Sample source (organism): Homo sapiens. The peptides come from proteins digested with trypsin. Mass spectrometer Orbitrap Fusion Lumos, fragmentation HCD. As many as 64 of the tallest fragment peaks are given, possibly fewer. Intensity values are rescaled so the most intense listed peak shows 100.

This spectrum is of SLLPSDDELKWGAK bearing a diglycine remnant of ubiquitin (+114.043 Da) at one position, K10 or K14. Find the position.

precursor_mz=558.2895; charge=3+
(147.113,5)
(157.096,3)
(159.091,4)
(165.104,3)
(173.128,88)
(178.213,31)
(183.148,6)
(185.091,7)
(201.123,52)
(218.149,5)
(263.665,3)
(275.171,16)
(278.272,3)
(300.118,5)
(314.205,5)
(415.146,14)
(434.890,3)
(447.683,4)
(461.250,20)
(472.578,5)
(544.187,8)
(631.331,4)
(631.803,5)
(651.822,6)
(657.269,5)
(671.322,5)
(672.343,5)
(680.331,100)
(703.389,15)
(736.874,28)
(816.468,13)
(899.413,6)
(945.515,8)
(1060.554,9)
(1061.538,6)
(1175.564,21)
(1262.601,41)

K10 is the site: SLLPSDDELK[GG]WGAK. On the basis of y2 at 218.149, y3 at 275.171 and y4 at 461.250, the site that fits is K10, not K14.

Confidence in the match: firm
Annotation: 147.113 (y1), 218.149 (y2), 275.171 (y3), 461.250 (y4), 703.389 (y5), 816.468 (y6), 945.515 (y7), 1060.554 (y8), 1175.564 (y9), 1262.601 (y10), 631.803 (y10++), 680.331 (y11++), 736.874 (y12++), 201.123 (b2), 314.205 (b3), 671.322 (y11-H2O++), 173.128 (a2), 157.096 (int. PS-CO), 185.091 (int. PS), 300.118 (int. PSD), 415.146 (int. PSDD), 544.187 (int. PSDDE), 657.269 (int. PSDDEL), 159.091 (imm. W)